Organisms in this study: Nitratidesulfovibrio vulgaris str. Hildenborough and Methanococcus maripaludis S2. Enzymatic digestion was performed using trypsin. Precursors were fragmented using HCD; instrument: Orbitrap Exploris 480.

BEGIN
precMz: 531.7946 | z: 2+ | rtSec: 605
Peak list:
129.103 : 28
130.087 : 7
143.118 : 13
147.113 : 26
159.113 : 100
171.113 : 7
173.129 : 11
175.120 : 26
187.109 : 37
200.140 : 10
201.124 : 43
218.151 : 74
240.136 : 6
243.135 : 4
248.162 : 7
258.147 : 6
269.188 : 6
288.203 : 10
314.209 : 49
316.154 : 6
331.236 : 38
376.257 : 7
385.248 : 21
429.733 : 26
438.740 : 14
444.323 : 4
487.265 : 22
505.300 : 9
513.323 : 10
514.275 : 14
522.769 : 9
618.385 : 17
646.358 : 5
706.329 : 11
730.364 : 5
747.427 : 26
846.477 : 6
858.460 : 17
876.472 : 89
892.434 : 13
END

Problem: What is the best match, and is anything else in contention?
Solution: SVEELEKTK (90%)

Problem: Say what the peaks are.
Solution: a2 at 159.113 | y7 at 876.472 | b2 at 187.109 | y1-H2O at 129.103 | y1 at 147.113 | y7-H2O^2+ at 429.733 | y6 at 747.427 | y5 at 618.385 | y7-H2O at 858.460 | y7^2+ at 438.740 | y4 at 505.300 | y3 at 376.257 | y1-NH3 at 130.087 | y2 at 248.162 | b3 at 316.154 | internal EK at 258.147 | internal EK-H2O at 240.136 | internal EL at 243.135